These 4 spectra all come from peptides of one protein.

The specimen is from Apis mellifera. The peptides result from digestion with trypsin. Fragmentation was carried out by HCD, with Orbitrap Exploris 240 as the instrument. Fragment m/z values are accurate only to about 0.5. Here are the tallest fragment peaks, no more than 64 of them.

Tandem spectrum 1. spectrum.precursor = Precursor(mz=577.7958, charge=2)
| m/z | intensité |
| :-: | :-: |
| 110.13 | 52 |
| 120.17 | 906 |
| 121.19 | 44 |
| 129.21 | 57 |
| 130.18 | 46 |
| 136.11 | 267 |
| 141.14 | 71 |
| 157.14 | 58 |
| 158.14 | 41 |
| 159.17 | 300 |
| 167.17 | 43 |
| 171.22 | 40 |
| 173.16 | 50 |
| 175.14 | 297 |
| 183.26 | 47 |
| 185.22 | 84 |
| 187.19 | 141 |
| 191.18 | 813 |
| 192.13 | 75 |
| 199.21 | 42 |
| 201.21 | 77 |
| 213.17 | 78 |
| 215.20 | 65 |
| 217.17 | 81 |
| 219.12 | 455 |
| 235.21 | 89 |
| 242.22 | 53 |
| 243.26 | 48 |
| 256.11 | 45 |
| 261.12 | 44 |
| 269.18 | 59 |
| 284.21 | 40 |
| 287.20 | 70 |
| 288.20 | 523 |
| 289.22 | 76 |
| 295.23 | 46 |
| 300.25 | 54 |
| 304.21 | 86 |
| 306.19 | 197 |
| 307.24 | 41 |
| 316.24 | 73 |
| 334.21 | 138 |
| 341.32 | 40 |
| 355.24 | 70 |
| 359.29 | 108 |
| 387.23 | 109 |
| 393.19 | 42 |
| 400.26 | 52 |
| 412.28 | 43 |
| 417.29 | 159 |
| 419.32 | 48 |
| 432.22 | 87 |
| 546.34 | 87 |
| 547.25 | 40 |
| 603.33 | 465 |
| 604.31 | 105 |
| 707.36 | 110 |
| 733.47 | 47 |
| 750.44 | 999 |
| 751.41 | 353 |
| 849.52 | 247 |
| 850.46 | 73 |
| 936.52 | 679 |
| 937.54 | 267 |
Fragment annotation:
120.17 → F immonium
157.14 → y1-H2O
175.14 → y1
191.18 → a2
201.21 → b2-H2O
219.12 → b2
287.20 → y2-NH3
288.20 → b3-H2O
304.21 → y2
306.19 → b3
387.23 → b4-H2O
400.26 → y3-NH3
417.29 → y3
546.34 → y4
547.25 → y4 isotope
603.33 → y5
604.31 → y5 isotope
733.47 → y6-NH3
750.44 → y6
751.41 → y6 isotope
849.52 → y7
850.46 → y7 isotope
936.52 → y8
937.54 → y8 isotope
Plausible peptides:
- AFSVFGEIER, probability 0.99

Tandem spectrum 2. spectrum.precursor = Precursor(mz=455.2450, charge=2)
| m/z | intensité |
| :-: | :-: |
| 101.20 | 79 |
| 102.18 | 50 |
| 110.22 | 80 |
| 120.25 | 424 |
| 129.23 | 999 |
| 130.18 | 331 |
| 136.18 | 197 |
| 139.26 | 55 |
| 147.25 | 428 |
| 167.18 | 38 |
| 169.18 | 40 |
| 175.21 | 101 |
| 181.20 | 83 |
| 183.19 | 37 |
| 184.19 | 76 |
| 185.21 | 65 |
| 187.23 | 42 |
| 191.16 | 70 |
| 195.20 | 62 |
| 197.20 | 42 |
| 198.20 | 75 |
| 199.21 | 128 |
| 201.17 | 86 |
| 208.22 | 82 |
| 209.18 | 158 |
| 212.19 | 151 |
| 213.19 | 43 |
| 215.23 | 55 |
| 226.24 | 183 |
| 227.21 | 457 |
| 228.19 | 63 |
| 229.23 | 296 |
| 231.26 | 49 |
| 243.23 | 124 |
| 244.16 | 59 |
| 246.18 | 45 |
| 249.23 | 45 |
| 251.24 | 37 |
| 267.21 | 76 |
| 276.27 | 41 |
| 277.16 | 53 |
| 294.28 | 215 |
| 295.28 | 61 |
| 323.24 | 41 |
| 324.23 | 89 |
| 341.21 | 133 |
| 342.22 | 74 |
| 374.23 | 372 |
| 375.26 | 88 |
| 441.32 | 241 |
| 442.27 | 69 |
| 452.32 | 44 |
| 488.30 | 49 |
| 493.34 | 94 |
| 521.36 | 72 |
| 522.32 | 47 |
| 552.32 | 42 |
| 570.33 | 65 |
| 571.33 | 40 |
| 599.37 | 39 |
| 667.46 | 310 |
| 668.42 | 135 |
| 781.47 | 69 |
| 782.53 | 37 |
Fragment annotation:
101.20 → a1
120.25 → F immonium
129.23 → y1-H2O
147.25 → y1
215.23 → a2
226.24 → b2-NH3
243.23 → b2
276.27 → y2-H2O
294.28 → y2
323.24 → b3-NH3
441.32 → y3
442.27 → y3 isotope
452.32 → b4-NH3
552.32 → y4-H2O
570.33 → y4
599.37 → b5-NH3
667.46 → y5
668.42 → y5 isotope
781.47 → y6
782.53 → y6 isotope
Plausible peptides:
- KNPEFFK, probability 0.99

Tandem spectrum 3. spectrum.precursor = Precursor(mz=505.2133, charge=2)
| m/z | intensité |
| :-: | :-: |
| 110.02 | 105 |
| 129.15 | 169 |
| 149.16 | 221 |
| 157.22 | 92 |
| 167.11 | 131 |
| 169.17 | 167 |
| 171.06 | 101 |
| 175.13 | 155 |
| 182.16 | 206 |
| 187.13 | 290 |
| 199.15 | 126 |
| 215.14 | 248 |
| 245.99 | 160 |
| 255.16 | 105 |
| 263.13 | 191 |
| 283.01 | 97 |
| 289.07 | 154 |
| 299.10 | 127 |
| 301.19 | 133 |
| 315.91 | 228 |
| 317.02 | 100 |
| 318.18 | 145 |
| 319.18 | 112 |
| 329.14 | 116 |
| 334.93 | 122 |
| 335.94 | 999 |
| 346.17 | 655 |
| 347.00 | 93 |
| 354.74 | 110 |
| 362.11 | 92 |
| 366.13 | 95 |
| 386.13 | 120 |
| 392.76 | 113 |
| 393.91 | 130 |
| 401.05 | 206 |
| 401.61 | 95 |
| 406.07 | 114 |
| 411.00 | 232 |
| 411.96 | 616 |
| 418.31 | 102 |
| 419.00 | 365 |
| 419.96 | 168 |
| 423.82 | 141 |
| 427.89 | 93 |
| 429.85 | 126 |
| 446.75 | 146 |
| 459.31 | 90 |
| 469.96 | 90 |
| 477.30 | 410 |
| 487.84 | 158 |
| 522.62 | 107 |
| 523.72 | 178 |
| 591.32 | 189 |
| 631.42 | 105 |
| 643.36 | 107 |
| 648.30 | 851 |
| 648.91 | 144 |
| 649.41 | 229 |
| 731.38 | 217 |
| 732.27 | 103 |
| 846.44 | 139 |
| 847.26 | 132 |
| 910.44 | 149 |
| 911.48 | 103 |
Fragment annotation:
175.13 → y1
187.13 → a2
215.14 → b2
289.07 → y3
329.14 → y4-NH3
346.17 → y4
362.11 → b3
419.00 → b4
477.30 → y5
591.32 → y6
648.30 → y7
910.44 → y9
911.48 → y9 isotope
Plausible peptides:
- VDM(ox)GNMGGGR, probability 0.99

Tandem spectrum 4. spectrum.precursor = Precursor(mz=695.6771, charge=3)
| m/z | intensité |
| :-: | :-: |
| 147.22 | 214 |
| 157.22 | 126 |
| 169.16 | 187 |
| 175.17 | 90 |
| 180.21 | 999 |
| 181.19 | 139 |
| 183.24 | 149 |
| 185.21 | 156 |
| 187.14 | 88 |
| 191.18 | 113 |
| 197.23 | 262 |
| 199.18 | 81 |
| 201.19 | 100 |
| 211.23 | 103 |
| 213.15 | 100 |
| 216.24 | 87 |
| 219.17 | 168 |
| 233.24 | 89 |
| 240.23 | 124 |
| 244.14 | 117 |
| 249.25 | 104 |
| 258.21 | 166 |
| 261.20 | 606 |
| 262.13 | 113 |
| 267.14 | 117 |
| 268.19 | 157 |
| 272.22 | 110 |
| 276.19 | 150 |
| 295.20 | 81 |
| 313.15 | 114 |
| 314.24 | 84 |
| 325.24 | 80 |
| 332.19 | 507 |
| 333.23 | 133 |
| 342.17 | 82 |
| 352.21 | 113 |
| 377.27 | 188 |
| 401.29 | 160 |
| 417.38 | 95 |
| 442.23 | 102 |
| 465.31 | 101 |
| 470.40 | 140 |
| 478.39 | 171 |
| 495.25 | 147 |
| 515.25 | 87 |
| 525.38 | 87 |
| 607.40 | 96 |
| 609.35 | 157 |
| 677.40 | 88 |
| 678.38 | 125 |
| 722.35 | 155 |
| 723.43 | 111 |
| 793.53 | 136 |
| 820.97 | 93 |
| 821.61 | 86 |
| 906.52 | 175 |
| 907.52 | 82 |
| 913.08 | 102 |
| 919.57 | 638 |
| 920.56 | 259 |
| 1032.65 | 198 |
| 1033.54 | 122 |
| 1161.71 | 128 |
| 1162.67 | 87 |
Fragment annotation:
147.22 → y1
233.24 → a2
258.21 → y2-H2O
261.20 → b2
276.19 → y2
332.19 → b3
377.27 → y3
478.39 → y4
607.40 → y5
820.97 → y15++
906.52 → b9-H2O
907.52 → b9-H2O isotope
913.08 → y17++
919.57 → y8
920.56 → y8 isotope
1032.65 → y9
1033.54 → y9 isotope
1161.71 → y10
1162.67 → y10 isotope
Plausible peptides:
- IM(ox)AISGPTHELPSQETTEK, probability 0.99

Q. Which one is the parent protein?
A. Hrp65 protein isoform X1 (726178, A0A7M7M5V9).

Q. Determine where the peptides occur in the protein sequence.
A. IMAISGPTHELPSQETTEK (126-144), AFSVFGEIER (243-252), KNPEFFK (320-326), VDMGNMGGGR (534-543).

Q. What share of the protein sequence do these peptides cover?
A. Covered residues: 46/571 (8%).